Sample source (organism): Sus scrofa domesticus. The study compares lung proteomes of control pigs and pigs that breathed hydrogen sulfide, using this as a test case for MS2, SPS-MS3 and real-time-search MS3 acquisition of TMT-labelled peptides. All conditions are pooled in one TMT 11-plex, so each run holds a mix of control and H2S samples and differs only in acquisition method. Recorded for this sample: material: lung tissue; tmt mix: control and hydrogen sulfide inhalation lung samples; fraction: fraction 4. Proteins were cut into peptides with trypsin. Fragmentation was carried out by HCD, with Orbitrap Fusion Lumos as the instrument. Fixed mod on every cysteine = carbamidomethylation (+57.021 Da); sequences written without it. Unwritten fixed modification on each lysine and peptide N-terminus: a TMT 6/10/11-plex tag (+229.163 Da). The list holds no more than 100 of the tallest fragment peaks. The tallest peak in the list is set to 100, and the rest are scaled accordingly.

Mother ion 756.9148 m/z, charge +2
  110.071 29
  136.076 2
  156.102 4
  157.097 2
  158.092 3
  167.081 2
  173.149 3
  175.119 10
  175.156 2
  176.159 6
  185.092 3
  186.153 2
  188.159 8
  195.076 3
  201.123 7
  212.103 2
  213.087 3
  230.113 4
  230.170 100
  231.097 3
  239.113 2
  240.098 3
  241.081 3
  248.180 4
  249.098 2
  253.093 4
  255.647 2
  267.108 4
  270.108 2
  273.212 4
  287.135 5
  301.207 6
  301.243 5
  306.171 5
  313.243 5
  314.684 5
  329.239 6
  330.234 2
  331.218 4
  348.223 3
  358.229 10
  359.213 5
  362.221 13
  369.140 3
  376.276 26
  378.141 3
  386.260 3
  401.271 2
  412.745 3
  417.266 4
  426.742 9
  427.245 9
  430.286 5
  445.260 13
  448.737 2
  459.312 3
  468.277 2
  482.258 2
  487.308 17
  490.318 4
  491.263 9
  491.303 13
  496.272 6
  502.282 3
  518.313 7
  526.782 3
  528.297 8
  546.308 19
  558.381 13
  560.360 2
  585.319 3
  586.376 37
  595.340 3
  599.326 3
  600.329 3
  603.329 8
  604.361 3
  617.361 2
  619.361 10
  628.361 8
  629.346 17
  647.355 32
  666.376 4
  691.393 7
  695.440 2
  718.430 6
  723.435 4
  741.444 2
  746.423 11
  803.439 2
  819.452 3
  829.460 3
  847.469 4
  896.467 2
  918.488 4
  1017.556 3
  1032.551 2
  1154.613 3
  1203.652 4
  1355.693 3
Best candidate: EHVATEISIER
Confidence: 90%
Modified residues: only the fixed ones
Calculated monoisotopic mass: 1511.8147 Da
Mass error: +0.3 ppm
Explained intensity: 27%
Interpreted peaks: imm(H) 110.071 | y1-NH3+ 158.092 | y1+ 175.119 | tag ion 230.170 | y2-NH3+ 287.135 | a1+ 331.218 | b1+ 359.213 | b6++ 448.737 | a2+ 468.277 | b2+ 496.272 | b3+ 595.340 | y5-NH3+ 600.329 | y5+ 617.361 | b4+ 666.376 | b6+ 896.467 | y8+ 918.488 | y9+ 1017.556 | y10+ 1154.613